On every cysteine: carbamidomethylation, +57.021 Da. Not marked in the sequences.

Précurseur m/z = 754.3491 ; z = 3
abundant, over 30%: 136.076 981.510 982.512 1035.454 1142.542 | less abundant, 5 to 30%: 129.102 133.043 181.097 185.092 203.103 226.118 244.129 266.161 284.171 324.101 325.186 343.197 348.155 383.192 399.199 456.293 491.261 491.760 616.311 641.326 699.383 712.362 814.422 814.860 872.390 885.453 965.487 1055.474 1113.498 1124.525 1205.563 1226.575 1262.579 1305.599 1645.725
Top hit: DKVAMAPDGNGGLYCALEDHK
Probability: 99%
Modifications: only the fixed ones
Elemental formula: C95H149N27O33S2
Intensity explained: 50%
Precursor neutral mass: 2260.025 Da
Interpreted peaks: 284.171 -> y(2), 399.199 -> y(3), 641.326 -> y(5), 712.362 -> y(6), 872.390 -> y(7), 1035.454 -> y(8), 1205.563 -> y(10), 1262.579 -> y(11), 1645.725 -> y(15), 244.129 -> b(2), 343.197 -> b(3), 616.311 -> b(6), 1113.498 -> b(12), 1226.575 -> b(13), 129.102 -> y(1)-H2O, 266.161 -> y(2)-H2O, 814.860 -> y(15)-NH3(2+), 226.118 -> b(2)-H2O, 325.186 -> b(3)-H2O, 324.101 -> internal YC, 133.043 -> imm. C(cam), 136.076 -> imm. Y

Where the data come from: The protease here was trypsin. Mass spectrometer: Orbitrap Fusion Lumos.